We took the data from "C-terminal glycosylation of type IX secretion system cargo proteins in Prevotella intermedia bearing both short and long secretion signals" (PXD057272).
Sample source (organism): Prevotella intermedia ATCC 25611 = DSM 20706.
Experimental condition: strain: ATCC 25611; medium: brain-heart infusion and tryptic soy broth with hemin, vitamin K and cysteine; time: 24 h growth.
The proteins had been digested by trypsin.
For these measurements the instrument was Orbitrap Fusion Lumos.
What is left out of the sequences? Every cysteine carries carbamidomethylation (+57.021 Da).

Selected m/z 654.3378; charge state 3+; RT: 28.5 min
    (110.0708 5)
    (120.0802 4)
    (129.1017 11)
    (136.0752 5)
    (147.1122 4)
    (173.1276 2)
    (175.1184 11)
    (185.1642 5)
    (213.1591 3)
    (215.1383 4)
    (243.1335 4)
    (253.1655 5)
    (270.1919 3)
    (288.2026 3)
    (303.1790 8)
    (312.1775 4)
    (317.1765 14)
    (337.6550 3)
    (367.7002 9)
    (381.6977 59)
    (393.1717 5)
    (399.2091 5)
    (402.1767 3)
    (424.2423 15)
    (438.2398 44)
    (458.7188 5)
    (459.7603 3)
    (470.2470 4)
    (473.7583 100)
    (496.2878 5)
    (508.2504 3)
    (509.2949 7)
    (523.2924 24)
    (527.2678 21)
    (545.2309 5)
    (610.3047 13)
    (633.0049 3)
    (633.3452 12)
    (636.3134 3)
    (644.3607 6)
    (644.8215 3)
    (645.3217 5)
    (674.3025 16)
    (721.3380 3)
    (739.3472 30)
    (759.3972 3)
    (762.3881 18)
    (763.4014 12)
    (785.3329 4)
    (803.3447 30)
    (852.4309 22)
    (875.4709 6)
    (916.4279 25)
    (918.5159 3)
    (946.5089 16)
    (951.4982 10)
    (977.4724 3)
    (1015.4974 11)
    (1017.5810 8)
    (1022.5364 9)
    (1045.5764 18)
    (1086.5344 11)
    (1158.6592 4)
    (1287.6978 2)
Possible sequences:
- LRPEHEIAVIEM[Oxidation]GASHR: 99%
Modifications: oxidation on M12
Elemental formula: C83H137N27O26S
Explained intensity: 85%
Cleavages seen: 14 of 16
Protein match: UDP-N-acetylmuramoyl-tripeptide--D-alanyl-D-alanine ligase (murF, A0A2A6EIR3)
Order not fixed by the main ion series: L1-R2, P3-E4
Explained peaks:
    (110.0708 5) "imm H"
    (120.0802 4) "?"
    (129.1017 11) "?"
    (136.0752 5) "?"
    (147.1122 4) "?"
    (173.1276 2) "?"
    (175.1184 11) "y1"
    (185.1642 5) "internal VI-CO"
    (213.1591 3) "internal VI"
    (215.1383 4) "internal EI-CO"
    (243.1335 4) "internal EI"
    (253.1655 5) "b2-NH3"
    (270.1919 3) "b2"
    (288.2026 3) "?"
    (303.1790 8) "?"
    (312.1775 4) "y2"
    (317.1765 14) "b5++"
    (337.6550 3) "y6++"
    (367.7002 9) "?"
    (381.6977 59) "b6++"
    (393.1717 5) "y7-H2O++"
    (399.2091 5) "y3"
    (402.1767 3) "y7++"
    (424.2423 15) "?"
    (438.2398 44) "b7++"
    (458.7188 5) "y8++"
    (459.7603 3) "?"
    (470.2470 4) "y4"
    (473.7583 100) "b8++"
    (496.2878 5) "b4"
    (508.2504 3) "y9++"
    (509.2949 7) "?"
    (523.2924 24) "b9++"
    (527.2678 21) "y5"
    (545.2309 5) "?"
    (610.3047 13) "y6-CH4SO"
    (633.0049 3) "prec-CH4SO+++"
    (633.3452 12) "b5"
    (636.3134 3) "?"
    (644.3607 6) "b11++"
    (644.8215 3) "?"
    (645.3217 5) "?"
    (674.3025 16) "y6"
    (721.3380 3) "?"
    (739.3472 30) "y7-CH4SO"
    (759.3972 3) "?"
    (762.3881 18) "b6"
    (763.4014 12) "?"
    (785.3329 4) "y7-H2O"
    (803.3447 30) "y7"
    (852.4309 22) "y8-CH4SO"
    (875.4709 6) "b7"
    (916.4279 25) "y8"
    (918.5159 3) "a8"
    (946.5089 16) "b8"
    (951.4982 10) "y9-CH4SO"
    (977.4724 3) "?"
    (1015.4974 11) "y9"
    (1017.5810 8) "a9"
    (1022.5364 9) "y10-CH4SO"
    (1045.5764 18) "b9"
    (1086.5344 11) "y10"
    (1158.6592 4) "b10"
    (1287.6978 2) "b11"